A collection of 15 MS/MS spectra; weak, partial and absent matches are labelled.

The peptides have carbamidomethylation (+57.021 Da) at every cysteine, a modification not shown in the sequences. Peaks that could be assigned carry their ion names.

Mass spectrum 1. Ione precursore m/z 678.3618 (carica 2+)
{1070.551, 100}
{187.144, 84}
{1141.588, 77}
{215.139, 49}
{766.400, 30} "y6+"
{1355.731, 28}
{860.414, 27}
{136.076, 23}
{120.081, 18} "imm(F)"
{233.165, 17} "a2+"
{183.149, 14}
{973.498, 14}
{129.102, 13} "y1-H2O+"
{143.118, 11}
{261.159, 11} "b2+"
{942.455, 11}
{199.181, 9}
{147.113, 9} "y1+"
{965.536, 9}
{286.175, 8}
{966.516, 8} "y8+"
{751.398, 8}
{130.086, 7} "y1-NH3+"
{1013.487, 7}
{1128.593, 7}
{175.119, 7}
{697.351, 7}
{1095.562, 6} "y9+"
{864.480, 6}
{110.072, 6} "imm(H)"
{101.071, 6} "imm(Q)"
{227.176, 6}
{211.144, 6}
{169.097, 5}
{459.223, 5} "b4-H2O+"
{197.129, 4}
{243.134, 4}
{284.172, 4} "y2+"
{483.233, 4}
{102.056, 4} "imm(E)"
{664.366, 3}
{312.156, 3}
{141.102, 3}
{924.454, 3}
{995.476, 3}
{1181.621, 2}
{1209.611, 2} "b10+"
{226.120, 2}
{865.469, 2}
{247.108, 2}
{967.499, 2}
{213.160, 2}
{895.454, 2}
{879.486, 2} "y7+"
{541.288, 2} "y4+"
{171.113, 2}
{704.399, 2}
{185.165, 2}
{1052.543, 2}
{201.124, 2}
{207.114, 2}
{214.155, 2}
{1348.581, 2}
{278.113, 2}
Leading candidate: FLESIPQWAHK (confidence 99%)

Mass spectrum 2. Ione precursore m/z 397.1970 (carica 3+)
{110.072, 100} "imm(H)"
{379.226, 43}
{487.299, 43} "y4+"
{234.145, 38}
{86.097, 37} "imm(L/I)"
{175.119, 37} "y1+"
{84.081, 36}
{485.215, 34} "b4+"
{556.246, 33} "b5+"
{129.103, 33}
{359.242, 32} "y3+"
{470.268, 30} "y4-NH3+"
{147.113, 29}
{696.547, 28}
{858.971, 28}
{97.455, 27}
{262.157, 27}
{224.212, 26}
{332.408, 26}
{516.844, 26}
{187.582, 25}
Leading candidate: HFAEAM[+15.9949]QLAR (confidence 99%)

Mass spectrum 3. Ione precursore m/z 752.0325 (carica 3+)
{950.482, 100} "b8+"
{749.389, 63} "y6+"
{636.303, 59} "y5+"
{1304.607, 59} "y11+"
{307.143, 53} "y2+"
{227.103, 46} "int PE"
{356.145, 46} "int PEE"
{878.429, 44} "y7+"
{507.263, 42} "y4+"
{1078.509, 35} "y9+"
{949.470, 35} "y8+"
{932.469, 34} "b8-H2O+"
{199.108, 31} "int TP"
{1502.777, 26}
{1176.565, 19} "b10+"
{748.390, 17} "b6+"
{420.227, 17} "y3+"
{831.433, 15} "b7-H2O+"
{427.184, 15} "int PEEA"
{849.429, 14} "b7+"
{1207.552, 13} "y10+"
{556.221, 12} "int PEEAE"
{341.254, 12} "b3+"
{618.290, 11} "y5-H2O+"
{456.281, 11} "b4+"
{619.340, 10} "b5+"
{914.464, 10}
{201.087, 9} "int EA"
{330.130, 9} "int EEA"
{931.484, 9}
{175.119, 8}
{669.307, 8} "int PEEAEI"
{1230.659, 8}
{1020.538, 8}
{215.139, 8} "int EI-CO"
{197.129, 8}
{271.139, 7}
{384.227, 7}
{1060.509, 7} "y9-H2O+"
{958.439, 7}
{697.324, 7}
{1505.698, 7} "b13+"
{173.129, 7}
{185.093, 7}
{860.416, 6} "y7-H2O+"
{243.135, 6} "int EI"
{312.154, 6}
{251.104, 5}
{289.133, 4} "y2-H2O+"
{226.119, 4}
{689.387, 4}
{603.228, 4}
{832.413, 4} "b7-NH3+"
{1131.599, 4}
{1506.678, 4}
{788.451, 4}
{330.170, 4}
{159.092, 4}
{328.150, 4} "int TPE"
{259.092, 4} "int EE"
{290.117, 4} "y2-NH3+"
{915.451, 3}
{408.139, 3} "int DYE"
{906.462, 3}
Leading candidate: KLVDYETTPEEAEIESLCK (confidence 99%)

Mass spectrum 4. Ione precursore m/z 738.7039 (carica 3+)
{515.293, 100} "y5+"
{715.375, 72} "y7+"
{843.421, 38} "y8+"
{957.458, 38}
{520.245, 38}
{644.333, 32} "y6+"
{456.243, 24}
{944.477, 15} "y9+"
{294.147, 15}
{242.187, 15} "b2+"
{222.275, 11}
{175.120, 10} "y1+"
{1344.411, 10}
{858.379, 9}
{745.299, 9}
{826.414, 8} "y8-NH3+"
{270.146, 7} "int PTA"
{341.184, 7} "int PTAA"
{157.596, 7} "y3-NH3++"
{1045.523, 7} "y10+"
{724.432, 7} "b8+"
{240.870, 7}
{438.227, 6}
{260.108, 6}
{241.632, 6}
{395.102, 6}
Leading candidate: IKPTAAAASGADDTTQAEPSGVR (confidence 90%)

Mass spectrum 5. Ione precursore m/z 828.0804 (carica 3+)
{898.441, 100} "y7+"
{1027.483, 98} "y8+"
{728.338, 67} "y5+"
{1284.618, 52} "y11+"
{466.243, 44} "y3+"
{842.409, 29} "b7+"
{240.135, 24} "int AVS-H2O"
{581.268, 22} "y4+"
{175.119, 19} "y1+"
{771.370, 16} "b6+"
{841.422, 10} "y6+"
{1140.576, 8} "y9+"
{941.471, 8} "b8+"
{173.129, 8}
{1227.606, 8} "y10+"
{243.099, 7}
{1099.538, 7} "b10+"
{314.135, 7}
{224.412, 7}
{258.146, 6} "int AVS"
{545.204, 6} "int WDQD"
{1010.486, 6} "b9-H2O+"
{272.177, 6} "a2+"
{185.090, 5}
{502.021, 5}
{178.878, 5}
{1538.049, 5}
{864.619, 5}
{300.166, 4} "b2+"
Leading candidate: LWDQDIAVSAVGSIEGLFDYQR (confidence 99%)

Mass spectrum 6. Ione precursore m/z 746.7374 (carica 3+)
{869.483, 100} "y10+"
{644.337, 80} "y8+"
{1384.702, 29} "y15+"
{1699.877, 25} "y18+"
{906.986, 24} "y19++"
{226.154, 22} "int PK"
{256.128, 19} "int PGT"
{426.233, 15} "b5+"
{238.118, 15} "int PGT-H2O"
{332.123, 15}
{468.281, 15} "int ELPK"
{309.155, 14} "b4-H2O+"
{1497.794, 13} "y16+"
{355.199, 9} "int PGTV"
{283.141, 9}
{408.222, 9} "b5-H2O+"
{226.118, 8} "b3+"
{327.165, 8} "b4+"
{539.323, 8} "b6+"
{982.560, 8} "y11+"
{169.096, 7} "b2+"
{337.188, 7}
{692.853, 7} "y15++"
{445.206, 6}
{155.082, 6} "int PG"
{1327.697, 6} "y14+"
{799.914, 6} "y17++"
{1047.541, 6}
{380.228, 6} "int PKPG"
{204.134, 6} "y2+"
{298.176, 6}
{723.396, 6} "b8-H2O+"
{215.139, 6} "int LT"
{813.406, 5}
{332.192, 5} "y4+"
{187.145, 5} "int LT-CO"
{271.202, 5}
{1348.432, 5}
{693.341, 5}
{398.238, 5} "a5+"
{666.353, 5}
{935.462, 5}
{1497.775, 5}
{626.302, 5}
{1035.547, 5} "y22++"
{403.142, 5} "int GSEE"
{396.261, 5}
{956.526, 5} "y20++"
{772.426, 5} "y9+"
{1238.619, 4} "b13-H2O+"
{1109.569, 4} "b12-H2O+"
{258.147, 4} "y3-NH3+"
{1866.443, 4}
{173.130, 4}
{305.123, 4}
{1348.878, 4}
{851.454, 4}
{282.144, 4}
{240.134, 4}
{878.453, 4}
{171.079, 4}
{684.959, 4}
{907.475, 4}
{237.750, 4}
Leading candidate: APGTVLTTLGSEELPKPGSAGAGK (confidence 99%)

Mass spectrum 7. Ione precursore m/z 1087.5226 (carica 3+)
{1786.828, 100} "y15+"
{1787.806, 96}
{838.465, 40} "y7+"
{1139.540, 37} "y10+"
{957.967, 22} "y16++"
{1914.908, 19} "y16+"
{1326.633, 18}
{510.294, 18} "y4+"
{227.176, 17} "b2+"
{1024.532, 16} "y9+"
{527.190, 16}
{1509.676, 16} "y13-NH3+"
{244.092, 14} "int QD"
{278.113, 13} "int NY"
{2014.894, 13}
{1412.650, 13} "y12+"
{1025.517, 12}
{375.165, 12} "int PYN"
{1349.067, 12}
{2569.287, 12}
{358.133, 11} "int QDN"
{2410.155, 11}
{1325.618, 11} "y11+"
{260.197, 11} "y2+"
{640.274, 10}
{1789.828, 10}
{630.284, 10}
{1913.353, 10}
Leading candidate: LIQDNWENYAVKPYNSWDADSLQSYLK (confidence 90%)

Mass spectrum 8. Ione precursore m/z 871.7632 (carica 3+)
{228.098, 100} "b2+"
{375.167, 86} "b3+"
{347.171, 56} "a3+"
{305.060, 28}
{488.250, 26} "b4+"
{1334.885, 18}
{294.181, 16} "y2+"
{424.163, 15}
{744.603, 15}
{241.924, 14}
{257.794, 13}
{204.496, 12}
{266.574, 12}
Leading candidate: [+42.0106]-ANFLASIFGTELDKVNCSFYFK (confidence 60%)

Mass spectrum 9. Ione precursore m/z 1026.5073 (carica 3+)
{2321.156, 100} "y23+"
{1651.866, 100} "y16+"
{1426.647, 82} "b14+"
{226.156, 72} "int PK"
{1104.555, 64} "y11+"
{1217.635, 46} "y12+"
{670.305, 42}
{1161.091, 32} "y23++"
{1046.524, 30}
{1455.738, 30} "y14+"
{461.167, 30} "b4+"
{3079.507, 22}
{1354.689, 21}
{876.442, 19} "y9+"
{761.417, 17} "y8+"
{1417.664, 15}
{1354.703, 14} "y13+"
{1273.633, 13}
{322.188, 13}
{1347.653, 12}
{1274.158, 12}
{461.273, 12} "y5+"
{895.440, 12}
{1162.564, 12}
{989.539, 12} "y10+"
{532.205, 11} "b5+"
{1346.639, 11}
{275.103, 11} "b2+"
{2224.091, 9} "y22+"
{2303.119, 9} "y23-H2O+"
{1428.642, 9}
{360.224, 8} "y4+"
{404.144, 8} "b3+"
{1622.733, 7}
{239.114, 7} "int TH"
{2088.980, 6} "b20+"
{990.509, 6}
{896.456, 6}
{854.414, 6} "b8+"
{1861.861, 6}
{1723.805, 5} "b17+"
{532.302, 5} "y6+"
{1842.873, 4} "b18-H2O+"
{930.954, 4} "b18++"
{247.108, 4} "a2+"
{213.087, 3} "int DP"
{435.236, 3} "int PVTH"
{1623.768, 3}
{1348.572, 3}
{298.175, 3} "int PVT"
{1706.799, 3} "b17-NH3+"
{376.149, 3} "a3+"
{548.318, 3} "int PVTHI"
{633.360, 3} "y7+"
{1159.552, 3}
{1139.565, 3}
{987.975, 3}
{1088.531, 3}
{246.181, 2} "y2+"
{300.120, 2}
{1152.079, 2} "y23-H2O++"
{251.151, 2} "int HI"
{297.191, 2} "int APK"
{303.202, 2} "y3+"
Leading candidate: [-17.0265]-QYEGAPKPPSTATDPVTHIDIDQTATGGVK (confidence 99%)

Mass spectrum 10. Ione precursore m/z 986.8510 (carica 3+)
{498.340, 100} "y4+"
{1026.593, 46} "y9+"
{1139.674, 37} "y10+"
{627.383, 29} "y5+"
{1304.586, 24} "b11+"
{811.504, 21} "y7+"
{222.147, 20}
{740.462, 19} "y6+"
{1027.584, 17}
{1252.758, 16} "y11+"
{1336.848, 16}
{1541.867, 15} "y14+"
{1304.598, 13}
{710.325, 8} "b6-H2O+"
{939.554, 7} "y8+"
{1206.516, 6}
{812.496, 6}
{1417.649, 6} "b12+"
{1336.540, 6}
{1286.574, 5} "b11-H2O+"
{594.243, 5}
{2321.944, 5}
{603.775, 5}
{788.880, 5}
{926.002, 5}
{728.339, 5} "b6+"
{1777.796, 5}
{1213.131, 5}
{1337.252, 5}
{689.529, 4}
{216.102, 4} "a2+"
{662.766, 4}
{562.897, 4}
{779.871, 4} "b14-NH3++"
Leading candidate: ENFHTVFDTNVIGTMLLSQALEPLLR (confidence 90%)

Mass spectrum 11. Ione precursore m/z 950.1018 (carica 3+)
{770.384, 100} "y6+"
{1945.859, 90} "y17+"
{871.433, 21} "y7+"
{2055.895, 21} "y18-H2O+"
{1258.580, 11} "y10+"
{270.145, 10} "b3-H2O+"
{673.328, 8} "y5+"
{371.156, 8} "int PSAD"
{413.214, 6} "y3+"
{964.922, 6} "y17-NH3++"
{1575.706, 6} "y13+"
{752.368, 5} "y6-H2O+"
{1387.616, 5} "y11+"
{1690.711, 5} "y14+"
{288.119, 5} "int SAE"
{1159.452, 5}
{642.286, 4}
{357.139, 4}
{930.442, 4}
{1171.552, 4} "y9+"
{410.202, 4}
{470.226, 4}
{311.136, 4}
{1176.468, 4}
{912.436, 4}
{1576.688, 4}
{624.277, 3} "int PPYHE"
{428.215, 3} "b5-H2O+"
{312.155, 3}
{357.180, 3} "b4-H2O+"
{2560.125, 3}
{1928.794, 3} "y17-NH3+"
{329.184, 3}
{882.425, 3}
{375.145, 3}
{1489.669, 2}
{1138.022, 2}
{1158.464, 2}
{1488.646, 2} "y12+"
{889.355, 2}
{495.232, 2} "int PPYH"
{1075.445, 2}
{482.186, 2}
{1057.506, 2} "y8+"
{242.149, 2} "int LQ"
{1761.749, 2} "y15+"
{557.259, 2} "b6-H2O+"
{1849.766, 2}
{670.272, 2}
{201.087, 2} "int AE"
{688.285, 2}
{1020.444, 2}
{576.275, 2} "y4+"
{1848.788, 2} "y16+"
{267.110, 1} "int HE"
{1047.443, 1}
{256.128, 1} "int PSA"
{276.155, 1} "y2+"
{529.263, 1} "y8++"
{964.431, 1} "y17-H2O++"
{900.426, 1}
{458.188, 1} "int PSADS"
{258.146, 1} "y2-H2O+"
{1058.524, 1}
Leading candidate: TSVSAESLQPSADSTESNWTPPYHEK (confidence 99%)

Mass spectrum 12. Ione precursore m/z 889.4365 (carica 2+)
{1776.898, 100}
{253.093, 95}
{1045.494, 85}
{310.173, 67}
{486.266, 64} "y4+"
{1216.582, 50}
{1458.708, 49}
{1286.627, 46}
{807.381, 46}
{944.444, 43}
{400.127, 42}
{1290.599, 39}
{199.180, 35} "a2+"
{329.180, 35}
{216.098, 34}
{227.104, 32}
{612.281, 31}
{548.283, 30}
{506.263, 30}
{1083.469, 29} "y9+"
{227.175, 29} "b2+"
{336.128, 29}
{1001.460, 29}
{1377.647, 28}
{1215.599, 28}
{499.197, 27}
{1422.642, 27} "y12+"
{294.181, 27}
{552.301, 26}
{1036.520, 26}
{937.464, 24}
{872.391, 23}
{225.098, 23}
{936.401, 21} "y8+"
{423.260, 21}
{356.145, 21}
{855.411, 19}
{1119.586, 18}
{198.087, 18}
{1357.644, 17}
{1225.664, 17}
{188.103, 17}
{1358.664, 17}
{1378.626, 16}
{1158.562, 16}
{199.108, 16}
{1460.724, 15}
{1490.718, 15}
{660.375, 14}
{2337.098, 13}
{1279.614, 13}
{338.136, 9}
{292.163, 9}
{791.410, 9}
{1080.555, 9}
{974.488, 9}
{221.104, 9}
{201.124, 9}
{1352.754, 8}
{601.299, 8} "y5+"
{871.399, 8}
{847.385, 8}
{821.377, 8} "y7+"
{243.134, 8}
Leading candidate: LIEPELFDGYDPNQK (confidence 90%)

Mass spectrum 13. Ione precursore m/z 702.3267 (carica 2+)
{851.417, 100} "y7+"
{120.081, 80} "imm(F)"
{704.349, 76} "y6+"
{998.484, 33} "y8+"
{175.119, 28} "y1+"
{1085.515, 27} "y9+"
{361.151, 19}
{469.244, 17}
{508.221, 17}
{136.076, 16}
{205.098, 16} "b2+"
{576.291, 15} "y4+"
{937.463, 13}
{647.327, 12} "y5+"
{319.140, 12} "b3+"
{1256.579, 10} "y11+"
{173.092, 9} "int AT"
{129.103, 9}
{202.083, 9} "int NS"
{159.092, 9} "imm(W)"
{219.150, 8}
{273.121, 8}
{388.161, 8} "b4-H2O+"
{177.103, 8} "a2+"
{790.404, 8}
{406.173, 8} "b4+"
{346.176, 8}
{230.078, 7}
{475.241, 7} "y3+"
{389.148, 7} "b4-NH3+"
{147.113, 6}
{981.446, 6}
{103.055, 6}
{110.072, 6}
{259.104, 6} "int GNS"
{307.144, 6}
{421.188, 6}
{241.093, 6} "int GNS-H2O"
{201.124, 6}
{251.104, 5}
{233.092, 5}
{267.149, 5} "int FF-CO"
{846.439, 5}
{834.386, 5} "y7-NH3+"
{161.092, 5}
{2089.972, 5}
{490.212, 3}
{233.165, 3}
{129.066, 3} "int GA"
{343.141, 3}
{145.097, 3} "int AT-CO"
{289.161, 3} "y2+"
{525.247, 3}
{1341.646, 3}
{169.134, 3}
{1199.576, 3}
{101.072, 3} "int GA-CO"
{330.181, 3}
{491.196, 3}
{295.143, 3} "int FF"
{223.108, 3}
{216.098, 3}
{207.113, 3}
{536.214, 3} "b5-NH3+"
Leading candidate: FGNSFFGATWNR (confidence 99%)

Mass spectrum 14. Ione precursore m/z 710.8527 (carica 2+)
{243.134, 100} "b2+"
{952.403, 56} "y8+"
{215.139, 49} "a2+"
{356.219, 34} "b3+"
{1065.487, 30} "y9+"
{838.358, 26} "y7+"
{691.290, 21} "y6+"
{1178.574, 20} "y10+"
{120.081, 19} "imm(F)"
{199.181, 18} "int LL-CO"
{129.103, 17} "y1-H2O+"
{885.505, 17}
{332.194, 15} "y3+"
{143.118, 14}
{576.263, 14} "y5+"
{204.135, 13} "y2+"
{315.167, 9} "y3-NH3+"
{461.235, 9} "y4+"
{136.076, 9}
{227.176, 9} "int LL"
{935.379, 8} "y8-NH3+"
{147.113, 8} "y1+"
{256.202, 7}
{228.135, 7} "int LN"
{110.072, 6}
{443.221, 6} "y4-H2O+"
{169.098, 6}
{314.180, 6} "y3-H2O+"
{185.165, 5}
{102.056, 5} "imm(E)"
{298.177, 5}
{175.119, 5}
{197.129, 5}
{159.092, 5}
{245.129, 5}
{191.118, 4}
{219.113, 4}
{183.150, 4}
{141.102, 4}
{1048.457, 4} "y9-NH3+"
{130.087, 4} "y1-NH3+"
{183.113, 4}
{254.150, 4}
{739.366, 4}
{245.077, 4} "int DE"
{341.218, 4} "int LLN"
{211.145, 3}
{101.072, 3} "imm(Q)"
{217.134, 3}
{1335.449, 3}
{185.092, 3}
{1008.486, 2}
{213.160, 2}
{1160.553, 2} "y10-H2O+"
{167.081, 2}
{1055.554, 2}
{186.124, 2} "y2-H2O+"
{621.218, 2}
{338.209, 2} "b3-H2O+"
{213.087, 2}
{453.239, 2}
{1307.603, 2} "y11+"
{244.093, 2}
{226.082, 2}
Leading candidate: LELLNFDDEQGK (confidence 99%)

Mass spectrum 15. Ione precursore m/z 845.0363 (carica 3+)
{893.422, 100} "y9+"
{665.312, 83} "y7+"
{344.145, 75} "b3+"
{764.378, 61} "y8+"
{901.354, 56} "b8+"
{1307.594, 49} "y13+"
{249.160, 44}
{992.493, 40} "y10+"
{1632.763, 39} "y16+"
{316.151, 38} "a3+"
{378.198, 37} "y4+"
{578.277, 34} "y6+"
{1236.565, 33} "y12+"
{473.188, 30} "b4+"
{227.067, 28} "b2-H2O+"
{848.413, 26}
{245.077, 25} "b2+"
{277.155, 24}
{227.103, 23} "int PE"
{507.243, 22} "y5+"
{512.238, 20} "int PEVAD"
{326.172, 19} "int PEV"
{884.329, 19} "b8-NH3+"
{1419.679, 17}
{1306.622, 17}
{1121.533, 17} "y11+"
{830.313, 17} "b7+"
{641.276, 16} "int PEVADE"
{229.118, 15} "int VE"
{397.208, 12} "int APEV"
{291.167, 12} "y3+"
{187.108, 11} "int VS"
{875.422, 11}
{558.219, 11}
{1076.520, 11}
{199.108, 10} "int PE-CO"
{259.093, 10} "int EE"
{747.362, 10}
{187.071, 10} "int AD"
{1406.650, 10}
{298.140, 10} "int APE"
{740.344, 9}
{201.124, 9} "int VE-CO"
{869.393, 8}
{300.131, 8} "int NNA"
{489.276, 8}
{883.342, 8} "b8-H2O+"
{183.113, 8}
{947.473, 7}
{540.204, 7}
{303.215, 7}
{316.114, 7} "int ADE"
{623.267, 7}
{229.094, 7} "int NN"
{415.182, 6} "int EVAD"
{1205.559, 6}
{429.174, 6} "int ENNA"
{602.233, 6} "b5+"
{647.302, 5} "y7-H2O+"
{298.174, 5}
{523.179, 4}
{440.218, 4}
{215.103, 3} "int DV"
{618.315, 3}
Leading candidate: [+42.0106]-SDVEENNAPEVADEVEVSAESGSK (confidence 99%)

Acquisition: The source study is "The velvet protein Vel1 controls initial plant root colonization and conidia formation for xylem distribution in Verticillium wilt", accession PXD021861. In terms of species, the sample is from Verticillium dahliae JR2. Cleaved with trypsin. The data come from Q Exactive HF. Note that fragments of known charge are reported as if singly charged.